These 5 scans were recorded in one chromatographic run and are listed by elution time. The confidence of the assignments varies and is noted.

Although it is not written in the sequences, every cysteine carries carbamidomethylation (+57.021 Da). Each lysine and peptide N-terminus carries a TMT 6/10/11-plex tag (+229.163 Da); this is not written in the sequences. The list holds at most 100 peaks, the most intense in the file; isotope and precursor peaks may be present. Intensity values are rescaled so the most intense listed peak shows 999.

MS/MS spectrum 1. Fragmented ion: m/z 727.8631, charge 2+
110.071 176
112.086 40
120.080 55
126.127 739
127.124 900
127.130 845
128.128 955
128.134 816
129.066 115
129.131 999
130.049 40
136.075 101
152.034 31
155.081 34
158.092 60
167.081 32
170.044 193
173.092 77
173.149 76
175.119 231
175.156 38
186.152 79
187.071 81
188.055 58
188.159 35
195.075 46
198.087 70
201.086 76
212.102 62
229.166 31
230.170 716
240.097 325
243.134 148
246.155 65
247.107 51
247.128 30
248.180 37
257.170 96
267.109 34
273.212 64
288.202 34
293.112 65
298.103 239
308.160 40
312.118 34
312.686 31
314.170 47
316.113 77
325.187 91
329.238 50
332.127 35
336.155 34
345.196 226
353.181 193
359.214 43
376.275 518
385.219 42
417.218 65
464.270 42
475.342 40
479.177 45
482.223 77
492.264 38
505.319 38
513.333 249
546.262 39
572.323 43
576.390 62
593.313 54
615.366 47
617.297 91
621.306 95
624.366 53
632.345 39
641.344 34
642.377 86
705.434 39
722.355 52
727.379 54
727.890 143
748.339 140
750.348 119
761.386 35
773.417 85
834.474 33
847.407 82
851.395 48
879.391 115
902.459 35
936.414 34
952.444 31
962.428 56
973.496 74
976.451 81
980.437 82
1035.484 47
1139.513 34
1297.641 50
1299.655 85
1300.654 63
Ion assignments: none
Proposed peptides: no peptide assigned
Precursor neutral mass: 1453.712 Da

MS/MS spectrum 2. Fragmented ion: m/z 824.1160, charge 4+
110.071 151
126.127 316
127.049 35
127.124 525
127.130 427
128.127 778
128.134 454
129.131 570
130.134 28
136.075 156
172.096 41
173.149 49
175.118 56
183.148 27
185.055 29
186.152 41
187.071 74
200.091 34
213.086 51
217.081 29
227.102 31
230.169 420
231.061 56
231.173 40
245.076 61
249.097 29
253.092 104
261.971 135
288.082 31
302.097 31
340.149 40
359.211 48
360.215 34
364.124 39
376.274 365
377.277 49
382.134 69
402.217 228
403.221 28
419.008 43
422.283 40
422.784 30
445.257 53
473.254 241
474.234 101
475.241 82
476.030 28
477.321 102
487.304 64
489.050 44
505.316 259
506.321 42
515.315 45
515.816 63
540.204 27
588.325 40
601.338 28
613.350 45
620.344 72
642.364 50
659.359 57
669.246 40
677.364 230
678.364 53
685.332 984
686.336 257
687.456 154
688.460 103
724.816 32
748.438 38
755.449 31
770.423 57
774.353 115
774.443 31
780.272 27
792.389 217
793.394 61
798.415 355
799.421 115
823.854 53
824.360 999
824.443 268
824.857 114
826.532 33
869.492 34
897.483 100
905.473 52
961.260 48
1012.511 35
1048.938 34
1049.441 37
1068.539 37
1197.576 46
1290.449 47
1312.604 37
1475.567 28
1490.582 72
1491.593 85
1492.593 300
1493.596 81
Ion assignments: 376.274 is y1 | 505.316 is y2 | 620.344 is y3 | 677.364 is y4 | 792.389 is y5 | 905.473 is y6 | 1068.539 is y7 | 1197.576 is y8 | 1312.604 is y9 | 402.217 is b2 | 473.254 is b3 | 685.332 is b5 | 798.415 is b6 | 897.483 is b7 | 1012.511 is b8 | 1048.938 is b18++ | 487.304 is y2-H2O | 659.359 is y4-H2O | 445.257 is a3 | 770.423 is a6 | 869.492 is a7 | 187.071 is int. DA | 213.086 is int. PD | 217.081 is int. ES | 231.061 is int. DD | 245.076 is int. ED | 253.092 is int. HD | 288.082 is int. DDG | 302.097 is int. DGE | 364.124 is int. EHD-H2O | 382.134 is int. EHD | 110.071 is imm H | 136.075 is imm Y | 230.169 is whole tag | 126.127 is reporter ion | 127.124 is reporter ion | 127.130 is reporter ion | 128.127 is reporter ion | 128.134 is reporter ion | 129.131 is reporter ion | 130.134 is reporter ion | 231.173 is whole tag M+1 | 377.277 is y1 M+1 | 403.221 is b2 M+1 | 506.321 is y2 M+1 | 678.364 is y4 M+1 | 686.336 is b5 M+1 | 793.394 is y5 M+1 | 799.421 is b6 M+1 | 1049.441 is b18++ M+1
Proposed peptides:
  GDAPDLVDDGEDESAEHDEYIDGDEK (confidence 99%)
Intensity explained: 68%
Bonds covered: 15 of 25
From protein: Spliceosome-associated protein CWC27 homolog (CWC27, Q6UX04)
Residues: 253-278
Precursor neutral mass: 3292.435 Da
Residues whose order the peaks leave open: G1-D2, P4-D5, D9-H17

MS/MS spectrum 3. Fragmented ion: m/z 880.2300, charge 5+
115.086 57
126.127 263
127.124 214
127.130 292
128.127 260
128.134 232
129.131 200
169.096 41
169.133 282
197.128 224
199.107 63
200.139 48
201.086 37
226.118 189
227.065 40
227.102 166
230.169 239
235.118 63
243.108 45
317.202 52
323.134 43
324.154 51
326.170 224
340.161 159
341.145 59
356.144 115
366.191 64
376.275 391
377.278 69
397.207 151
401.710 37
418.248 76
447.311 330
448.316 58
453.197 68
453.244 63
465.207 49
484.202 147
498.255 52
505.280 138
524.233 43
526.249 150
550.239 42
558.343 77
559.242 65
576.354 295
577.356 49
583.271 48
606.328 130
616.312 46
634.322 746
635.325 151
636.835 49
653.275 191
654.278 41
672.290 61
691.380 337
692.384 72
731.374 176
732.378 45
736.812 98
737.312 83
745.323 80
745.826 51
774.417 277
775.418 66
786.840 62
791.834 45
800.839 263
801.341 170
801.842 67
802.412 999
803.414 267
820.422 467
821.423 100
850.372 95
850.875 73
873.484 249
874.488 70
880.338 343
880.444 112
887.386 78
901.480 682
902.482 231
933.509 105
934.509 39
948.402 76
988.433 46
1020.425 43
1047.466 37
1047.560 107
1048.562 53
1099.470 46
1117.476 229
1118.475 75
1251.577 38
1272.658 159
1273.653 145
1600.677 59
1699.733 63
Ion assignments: 376.275 is y1 | 447.311 is y2 | 576.354 is y3 | 691.380 is y4 | 820.422 is y5 | 933.509 is y6 | 1272.658 is y9 | 636.835 is y9++ | 317.202 is b1 | 418.248 is b2 | 505.280 is b3 | 634.322 is b4 | 731.374 is b5 | 802.412 is b6 | 901.480 is b7 | 558.343 is y3-H2O | 401.710 is y5-H2O++ | 616.312 is b4-H2O | 606.328 is a4 | 774.417 is a6 | 873.484 is a7 | 169.096 is int. PA | 169.133 is int. VP-CO | 197.128 is int. VP | 199.107 is int. EP-CO | 201.086 is int. EA | 226.118 is int. PQ | 227.102 is int. EP | 235.118 is int. PH | 243.108 is int. QN | 324.154 is int. PPE | 326.170 is int. PVE | 340.161 is int. PQN | 356.144 is int. PEE | 397.207 is int. EPAV | 453.197 is int. PPEE | 453.244 is int. PQNI | 465.207 is int. EPHT | 484.202 is int. PEEQ | 524.233 is int. PPEEA | 526.249 is int. PVEAE | 583.271 is int. PEEQV | 653.275 is int. PPEEAE | 230.169 is whole tag | 126.127 is reporter ion | 127.124 is reporter ion | 127.130 is reporter ion | 128.127 is reporter ion | 128.134 is reporter ion | 129.131 is reporter ion | 377.278 is y1 M+1 | 448.316 is y2 M+1 | 577.356 is y3 M+1 | 635.325 is b4 M+1 | 654.278 is int. PPEEAE M+1 | 692.384 is y4 M+1 | 732.378 is b5 M+1 | 775.418 is a6 M+1 | 803.414 is b6 M+1 | 821.423 is y5 M+1 | 874.488 is a7 M+1 | 902.482 is b7 M+1 | 934.509 is y6 M+1 | 1273.653 is y9 M+1
Proposed peptides:
  STSEPAVPPEEAEPHTEPEEQVPVEAEPQNIEDEAK (confidence 90%)
Intensity explained: 79%
Bonds covered: 14 of 35
From protein: Aspartyl/asparaginyl beta-hydroxylase (ASPH, Q12797)
Residues: 113-148
Precursor neutral mass: 4396.114 Da
Residues whose order the peaks leave open: P8-E27, P28-N30

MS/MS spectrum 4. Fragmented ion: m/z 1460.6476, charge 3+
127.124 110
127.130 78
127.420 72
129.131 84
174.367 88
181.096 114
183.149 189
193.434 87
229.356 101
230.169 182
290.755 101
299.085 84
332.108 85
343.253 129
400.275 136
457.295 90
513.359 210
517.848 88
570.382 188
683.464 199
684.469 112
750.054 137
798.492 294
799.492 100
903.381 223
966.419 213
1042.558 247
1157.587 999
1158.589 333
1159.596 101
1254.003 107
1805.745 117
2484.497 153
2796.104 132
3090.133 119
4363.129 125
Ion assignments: 966.419 is y8 | 343.253 is b1 | 400.275 is b2 | 513.359 is b3 | 570.382 is b4 | 683.464 is b5 | 798.492 is b6 | 1042.558 is b8 | 1157.587 is b9 | 332.108 is int. DDT | 230.169 is whole tag | 127.124 is reporter ion | 127.130 is reporter ion | 129.131 is reporter ion | 684.469 is b5 M+1 | 799.492 is b6 M+1 | 1158.589 is b9 M+1 | 1159.596 is b9 M+2
Proposed peptides:
  LGLGIDEDDPTADDTSAAVTEEMPPLEGDDDTSRMEEVD (confidence 60%)
  none of these (confidence 40%)
Precursor neutral mass: 4378.921 Da

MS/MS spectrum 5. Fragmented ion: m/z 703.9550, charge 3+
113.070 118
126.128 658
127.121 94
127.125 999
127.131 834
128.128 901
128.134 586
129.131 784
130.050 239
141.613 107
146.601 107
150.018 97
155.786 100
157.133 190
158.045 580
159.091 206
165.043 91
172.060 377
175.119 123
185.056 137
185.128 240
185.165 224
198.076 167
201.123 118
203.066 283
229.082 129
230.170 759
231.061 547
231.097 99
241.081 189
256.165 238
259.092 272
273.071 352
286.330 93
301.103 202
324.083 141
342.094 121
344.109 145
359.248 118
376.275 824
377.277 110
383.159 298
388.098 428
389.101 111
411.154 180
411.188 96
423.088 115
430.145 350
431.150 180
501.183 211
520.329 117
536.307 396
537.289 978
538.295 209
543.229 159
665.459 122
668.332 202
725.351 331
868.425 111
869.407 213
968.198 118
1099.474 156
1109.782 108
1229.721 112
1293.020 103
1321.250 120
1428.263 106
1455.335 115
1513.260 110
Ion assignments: none
Proposed peptides: no reliable match
Precursor neutral mass: 2108.843 Da

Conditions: The sample was sourced from Homo sapiens. The sample: strain: HuCCT1; material: biliary tract cancer cells; extract: whole proteome. The proteins underwent trypsin digestion. Which instrument? Q Exactive.